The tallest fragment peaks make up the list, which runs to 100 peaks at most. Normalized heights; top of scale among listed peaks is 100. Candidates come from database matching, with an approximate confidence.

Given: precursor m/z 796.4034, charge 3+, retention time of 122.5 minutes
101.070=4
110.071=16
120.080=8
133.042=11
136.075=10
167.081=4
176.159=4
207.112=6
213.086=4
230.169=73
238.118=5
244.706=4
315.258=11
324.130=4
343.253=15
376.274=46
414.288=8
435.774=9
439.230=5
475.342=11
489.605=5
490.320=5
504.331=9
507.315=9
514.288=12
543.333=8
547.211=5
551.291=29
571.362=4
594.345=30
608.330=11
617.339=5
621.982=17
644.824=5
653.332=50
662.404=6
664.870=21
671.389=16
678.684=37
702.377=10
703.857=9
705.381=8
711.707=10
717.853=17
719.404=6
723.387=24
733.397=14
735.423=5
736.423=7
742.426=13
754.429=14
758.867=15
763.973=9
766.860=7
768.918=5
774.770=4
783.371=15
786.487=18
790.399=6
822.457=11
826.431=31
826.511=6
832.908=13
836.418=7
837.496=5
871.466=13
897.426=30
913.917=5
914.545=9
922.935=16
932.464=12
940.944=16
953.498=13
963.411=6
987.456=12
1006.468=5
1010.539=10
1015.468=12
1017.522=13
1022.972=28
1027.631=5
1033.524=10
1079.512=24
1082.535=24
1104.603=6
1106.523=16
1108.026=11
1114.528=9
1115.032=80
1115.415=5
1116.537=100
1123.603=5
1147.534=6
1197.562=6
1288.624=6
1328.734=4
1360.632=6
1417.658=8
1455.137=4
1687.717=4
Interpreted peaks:
y1	376.274
y2	507.315
y3	594.345
y4	723.387
y5	822.457
y6	953.498
y7	1082.535
y8	1197.562
y9	1360.632
y10++	758.867
y13++	922.935
y14++	987.456
y15++	1022.972
b1	343.253
b2	414.288
b3	543.333
b4	671.389
b5	742.426
b6	871.466
b7++	514.288
b9++	653.332
b10++	717.853
b11++	783.371
b12++	832.908
b13++	897.426
b14++	940.944
b15++	1006.468
y4-H2O	705.381
b7-NH3	1010.539
b9-NH3	1288.624
b9-NH3++	644.824
a1	315.258
p-H2O+++	790.399
immonium Q	101.070
immonium Y	136.075
whole tag	230.169
Leading candidate: (+229.16)-LAEQAERYDEMVESMK(+229.16) (0.99)
PTMs: a TMT 6/10/11-plex tag on the N-terminus and a TMT 6/10/11-plex tag on K16 | Elemental formula: C96[13C]8H169N23[15N]2O34S2 | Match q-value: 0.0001 | From protein: 14-3-3 domain-containing protein (YWHAE, A0ABI8AMK1) | Position in protein: 13-28 | Organism: Felis catus | Order taken from the database: none

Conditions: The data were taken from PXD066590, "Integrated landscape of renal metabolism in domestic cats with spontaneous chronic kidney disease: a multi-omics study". In terms of species, the sample is from Felis catus. Sample conditions: material: kidney medulla. Protease for the digest: trypsin. Acquired on Orbitrap Fusion Lumos.